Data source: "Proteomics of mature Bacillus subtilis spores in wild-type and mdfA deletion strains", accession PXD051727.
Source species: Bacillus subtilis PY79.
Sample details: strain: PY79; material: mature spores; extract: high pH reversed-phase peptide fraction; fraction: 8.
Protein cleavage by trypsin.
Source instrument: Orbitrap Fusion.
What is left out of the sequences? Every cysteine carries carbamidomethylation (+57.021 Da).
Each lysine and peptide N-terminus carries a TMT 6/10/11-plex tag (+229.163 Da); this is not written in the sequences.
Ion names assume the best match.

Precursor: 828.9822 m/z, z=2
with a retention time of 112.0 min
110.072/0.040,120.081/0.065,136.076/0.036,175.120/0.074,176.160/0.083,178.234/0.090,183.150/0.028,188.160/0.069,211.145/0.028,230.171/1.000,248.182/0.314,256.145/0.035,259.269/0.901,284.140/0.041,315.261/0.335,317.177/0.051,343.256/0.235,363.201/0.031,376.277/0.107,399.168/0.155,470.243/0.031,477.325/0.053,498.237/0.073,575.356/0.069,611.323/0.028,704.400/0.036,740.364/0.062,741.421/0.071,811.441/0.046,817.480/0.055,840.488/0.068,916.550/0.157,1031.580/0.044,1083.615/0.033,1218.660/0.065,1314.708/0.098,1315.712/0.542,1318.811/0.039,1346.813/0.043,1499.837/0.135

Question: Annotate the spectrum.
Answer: 175.120 = y1, 363.201 = y3, 575.356 = y5, 704.400 = y6, 817.480 = y7, 916.550 = y8, 1031.580 = y9, 1314.708 = y11, 343.256 = b1, 741.421 = b4, 840.488 = b5, 315.261 = a1, 399.168 = internal PWD, 498.237 = internal PWDV, 611.323 = internal PWDVL, 740.364 = internal PWDVLE, 230.171 = intact tag

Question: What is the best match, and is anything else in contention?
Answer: IPWDVLEVISTR
ID confidence: 99%

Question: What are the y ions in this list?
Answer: y1, y3, y5, y6, y7, y8, y9 and y11.

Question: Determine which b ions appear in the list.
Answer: b1, b4 and b5.

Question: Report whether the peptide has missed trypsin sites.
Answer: No, none.